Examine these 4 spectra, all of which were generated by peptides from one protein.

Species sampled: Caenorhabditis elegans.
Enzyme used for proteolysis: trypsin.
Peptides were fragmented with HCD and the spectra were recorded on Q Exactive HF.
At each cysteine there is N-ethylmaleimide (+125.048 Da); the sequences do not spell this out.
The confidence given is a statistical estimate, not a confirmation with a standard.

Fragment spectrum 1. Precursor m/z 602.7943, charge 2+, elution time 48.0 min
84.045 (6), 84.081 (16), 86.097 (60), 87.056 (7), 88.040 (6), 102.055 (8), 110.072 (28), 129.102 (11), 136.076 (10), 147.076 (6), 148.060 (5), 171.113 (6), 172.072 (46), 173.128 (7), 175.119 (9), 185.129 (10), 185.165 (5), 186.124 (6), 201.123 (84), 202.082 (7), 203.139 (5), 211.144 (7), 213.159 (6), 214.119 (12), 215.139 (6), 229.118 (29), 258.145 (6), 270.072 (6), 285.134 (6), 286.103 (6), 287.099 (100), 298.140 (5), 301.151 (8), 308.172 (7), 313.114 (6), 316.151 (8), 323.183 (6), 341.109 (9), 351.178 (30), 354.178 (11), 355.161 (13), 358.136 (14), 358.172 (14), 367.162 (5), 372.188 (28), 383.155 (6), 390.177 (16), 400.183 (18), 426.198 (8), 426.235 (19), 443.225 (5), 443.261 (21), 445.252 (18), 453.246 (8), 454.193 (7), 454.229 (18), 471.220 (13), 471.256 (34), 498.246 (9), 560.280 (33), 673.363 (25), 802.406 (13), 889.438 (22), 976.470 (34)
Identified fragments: 175.119 = y1 +R | 445.252 = y4 +AAQ | 560.280 = y5 +D | 673.363 = y6 +L | 802.406 = y7 +E | 889.438 = y8 +S | 976.470 = y9 +S | 229.118 = b2 +DL | 316.151 = b3 +S | 298.140 = b3-H2O | 88.040 = a1 | 201.123 = a2 | 84.045 = imm E-H2O | 86.097 = imm L/I | 102.055 = imm E
Putative peptide: DLSSELDAAQR
Conf.: high

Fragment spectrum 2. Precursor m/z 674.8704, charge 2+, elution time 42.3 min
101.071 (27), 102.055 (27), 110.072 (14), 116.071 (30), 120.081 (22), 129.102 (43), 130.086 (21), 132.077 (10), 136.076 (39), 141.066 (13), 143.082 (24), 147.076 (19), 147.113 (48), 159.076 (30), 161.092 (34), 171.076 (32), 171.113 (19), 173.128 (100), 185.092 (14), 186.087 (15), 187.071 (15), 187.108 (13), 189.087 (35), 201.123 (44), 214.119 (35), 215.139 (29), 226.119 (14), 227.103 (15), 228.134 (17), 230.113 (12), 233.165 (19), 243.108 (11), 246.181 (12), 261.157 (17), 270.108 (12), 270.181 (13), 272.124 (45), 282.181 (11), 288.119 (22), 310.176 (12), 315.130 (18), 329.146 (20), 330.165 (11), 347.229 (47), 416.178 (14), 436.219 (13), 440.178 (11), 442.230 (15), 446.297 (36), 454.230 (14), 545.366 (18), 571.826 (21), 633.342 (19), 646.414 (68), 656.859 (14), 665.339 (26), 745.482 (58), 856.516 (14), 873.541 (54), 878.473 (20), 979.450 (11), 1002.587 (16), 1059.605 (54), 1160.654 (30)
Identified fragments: 147.113 = y1 +K | 246.181 = y2 +V | 347.229 = y3 +T | 446.297 = y4 +V | 545.366 = y5 +V | 646.414 = y6 +T | 745.482 = y7 +V | 873.541 = y8 +Q | 1002.587 = y9 +E | 1059.605 = y10 +G | 1160.654 = y11 +T | 189.087 = b2 +ST | 129.102 = y1-H2O | 130.086 = y1-NH3 | 856.516 = y8-NH3 | 571.826 = y11-H2O^2 | 171.076 = b2-H2O | 272.124 = b3-H2O | 329.146 = b4-H2O | 161.092 = a2 | 141.066 = internal TG-H2O | 159.076 = internal TG | 173.128 = internal VT-CO | 187.071 = internal GE | 201.123 = internal VT | 228.134 = internal QV | 270.108 = internal TGE-H2O | 288.119 = internal TGE | 315.130 = internal GEQ | 416.178 = internal TGEQ | 101.071 = imm Q | 102.055 = imm E
Putative peptide: STTGEQVTVVTVK
Conf.: high

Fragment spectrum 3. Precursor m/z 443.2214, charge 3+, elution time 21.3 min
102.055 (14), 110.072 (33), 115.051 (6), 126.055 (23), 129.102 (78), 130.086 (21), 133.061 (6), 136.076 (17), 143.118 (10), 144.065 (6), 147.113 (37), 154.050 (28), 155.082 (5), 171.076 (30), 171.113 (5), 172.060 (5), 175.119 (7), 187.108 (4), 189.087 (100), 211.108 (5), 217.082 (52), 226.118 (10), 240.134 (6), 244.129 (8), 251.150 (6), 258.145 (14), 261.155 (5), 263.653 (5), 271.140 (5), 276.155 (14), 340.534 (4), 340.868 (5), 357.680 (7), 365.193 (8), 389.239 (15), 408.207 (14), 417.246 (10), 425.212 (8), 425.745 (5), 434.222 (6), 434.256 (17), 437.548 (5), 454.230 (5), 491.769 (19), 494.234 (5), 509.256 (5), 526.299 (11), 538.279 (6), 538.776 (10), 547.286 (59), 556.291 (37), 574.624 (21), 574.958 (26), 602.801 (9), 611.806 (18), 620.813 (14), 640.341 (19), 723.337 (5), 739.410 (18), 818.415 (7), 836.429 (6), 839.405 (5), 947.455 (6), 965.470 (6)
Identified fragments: 147.113 = y1 +K | 276.155 = y2 +E | 389.239 = y3 +L | 526.299 = y4 +H | 263.653 = y4^2 | 640.341 = y5 +N | 739.410 = y6 +V | 434.256 = y7^2 +K | 491.769 = y8^2 +D | 556.291 = y9^2 +E | 620.813 = y10^2 +E | 217.082 = b2 +SE | 129.102 = y1-H2O | 130.086 = y1-NH3 | 258.145 = y2-H2O | 425.745 = y7-NH3^2 | 547.286 = y9-H2O^2 | 611.806 = y10-H2O^2 | 189.087 = a2 | 437.548 = p-NH3^3 | 244.129 = internal DK | 251.150 = internal HL | 365.193 = internal NHL | 494.234 = internal NHLE | 102.055 = imm E | 110.072 = imm H
Putative peptide: SEEDKVNHLEK
Conf.: high

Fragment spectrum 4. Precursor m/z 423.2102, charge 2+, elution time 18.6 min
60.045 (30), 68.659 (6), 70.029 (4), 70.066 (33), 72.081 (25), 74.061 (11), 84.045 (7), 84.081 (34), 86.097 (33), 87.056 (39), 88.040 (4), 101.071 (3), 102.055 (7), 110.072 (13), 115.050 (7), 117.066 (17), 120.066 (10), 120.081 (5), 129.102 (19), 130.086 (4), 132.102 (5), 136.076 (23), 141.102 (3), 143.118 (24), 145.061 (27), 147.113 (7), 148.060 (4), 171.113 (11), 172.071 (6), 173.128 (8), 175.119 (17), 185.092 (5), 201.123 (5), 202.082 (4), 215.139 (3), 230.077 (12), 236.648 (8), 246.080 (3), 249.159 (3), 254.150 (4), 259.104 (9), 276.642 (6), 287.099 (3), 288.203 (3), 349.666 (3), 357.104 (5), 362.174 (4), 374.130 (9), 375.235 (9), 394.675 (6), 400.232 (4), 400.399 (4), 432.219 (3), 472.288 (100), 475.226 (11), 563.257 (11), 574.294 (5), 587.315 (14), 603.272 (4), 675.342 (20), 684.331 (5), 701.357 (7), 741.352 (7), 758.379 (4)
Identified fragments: 175.119 = y1 +R | 288.203 = y2 +L | 375.235 = y3 +S | 472.288 = y4 +P | 236.648 = y4^2 | 587.315 = y5 +D | 701.357 = y6 +N | 758.379 = y7 +G | 145.061 = b2 +SG | 259.104 = b3 +N | 374.130 = b4 +D | 684.331 = y6-NH3 | 741.352 = y7-NH3 | 357.104 = b4-NH3 | 60.045 = a1 | 117.066 = a2 | 172.071 = internal GN | 173.128 = internal SL-CO | 185.092 = internal PS | 201.123 = internal SL | 202.082 = internal ND-CO | 230.077 = internal ND | 287.099 = internal GND | 70.066 = imm P | 86.097 = imm L/I | 87.056 = imm N | 88.040 = imm D
Putative peptide: SGNDPSLR
Conf.: high

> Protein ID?
Myosin-3 (myo-3, P12844).